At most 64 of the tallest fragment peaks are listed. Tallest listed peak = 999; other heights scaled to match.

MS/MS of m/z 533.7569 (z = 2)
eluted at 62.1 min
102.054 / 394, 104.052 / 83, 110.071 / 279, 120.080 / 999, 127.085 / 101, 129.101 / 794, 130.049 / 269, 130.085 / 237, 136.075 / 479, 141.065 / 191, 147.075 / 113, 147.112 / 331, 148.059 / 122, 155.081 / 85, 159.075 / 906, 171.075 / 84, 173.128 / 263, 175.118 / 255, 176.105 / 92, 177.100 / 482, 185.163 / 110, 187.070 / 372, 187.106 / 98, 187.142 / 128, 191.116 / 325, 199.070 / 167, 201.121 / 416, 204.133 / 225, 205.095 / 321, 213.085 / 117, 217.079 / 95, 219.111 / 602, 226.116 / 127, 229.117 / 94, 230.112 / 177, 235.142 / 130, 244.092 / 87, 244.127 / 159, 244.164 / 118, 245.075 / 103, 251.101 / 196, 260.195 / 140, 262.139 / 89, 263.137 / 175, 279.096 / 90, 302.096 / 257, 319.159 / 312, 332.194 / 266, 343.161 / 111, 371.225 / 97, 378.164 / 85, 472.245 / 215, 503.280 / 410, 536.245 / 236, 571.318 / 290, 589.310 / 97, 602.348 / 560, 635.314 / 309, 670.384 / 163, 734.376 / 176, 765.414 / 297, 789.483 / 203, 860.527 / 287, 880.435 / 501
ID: DADYVDQLK (secure)
Mods: none
Formula: C46H71N11O18
Error: +1.3 ppm
Share of listed intensity explained: 35%
Bond coverage: 6 of 8
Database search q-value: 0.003
Species: Blautia producta
Neutral mass: 1065.499 Da
Cleavage: one end was not made by the enzyme
Order not fixed by the main ion series: D1-A2, D6-Q7
Fragment assignments: 159.08 a2, 129.10 y1-H2O, 602.35 y5, 880.44 y7, 136.08 imm(Y), 503.28 y4, 187.07 b2, 147.11 y1, 765.41 y6, 302.10 b3, 130.09 y1-NH3, 260.20 y2, 343.16 int VDQ, 371.23 y3-NH3, 378.16 int DYV

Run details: Organism of origin: Blautia producta ATCC 27340 = DSM 2950. Sample details: strain: DSM 2950; genome: CP039126; material: cells; time: exponential phase; medium: YCFA; extract: low-molecular-weight fraction, basic depletion (ACN/TEAB). The digest was prepared with trypsin. Fragmentation was done with HCD.